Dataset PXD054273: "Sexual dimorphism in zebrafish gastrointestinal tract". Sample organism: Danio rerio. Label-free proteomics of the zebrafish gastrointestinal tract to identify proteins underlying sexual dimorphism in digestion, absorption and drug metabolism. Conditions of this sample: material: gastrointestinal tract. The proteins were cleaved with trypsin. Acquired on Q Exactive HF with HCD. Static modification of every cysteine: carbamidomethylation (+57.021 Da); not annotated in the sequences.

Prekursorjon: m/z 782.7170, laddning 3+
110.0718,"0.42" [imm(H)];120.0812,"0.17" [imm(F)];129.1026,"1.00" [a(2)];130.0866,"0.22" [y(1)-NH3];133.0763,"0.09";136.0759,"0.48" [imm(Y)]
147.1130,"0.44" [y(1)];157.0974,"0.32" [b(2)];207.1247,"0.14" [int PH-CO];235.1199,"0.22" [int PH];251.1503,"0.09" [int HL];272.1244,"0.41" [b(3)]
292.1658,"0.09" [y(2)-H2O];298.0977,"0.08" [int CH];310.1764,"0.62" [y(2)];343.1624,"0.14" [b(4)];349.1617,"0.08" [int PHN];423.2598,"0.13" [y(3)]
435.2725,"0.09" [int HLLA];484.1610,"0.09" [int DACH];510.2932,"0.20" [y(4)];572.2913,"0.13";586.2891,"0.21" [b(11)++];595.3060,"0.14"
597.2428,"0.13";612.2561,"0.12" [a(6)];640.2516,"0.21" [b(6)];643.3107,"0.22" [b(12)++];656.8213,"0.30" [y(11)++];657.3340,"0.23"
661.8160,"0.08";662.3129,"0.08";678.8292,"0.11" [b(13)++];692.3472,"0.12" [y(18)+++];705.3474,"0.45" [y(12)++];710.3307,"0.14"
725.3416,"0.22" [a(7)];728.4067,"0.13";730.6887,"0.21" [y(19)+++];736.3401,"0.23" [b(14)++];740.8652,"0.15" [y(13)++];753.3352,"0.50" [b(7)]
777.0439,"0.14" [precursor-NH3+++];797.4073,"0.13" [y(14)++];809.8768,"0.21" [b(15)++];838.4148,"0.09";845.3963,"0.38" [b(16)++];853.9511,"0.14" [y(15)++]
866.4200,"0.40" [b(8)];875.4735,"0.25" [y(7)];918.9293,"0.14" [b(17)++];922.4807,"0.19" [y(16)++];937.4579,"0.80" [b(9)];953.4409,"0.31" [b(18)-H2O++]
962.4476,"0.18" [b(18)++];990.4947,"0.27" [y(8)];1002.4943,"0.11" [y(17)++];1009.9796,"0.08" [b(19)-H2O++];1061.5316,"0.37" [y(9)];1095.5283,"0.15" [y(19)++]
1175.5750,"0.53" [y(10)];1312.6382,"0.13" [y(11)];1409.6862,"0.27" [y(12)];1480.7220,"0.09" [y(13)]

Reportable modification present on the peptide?
Nope.

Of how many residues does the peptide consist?
Number of residues: 21.

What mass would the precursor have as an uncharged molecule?
Take the m/z, subtract 1.00728, multiply what remains by 3, and you get 2345.129 Da.

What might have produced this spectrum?
GVDACHLLAPHNADFAFSLYK
Match confidence: 99%